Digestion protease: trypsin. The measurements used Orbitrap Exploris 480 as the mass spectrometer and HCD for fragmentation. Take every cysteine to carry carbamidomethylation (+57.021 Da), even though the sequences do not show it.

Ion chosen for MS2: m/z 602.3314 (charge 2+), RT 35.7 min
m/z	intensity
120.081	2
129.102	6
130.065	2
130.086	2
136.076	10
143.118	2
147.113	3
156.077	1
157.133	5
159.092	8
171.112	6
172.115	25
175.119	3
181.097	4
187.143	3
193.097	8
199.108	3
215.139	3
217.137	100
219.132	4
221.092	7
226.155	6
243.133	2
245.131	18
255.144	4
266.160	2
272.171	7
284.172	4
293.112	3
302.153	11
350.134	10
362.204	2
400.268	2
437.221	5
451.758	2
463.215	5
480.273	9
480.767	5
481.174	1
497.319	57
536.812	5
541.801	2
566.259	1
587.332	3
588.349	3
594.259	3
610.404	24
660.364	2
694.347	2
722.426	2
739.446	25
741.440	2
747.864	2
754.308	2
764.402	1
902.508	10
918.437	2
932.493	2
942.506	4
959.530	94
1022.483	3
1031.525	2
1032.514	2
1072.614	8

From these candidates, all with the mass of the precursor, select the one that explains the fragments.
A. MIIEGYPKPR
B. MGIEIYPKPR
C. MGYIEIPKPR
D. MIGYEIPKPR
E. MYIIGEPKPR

D, MIGYEIPKPR. b and y ions matched to peaks: 10 for A, 10 for B, 10 for C, 16 for D and 7 for E.

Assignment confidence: 0.99
Peak identities:
175.119: y1
272.171: y2
400.268: y3
497.319: y4
610.404: y5
739.446: y6
902.508: y7
451.758: y7^2
959.530: y8
480.273: y8^2
1072.614: y9
536.812: y9^2
245.131: b2
302.153: b3
594.259: b5
932.493: b8
255.144: y2-NH3
722.426: y6-NH3
942.506: y8-NH3
217.137: a2
143.118: int IG-CO
171.112: int IG
193.097: int GY-CO
215.139: int EI-CO
221.092: int GY
226.155: int PK
243.133: int EI
293.112: int YE
350.134: int GYE
136.076: immonium Y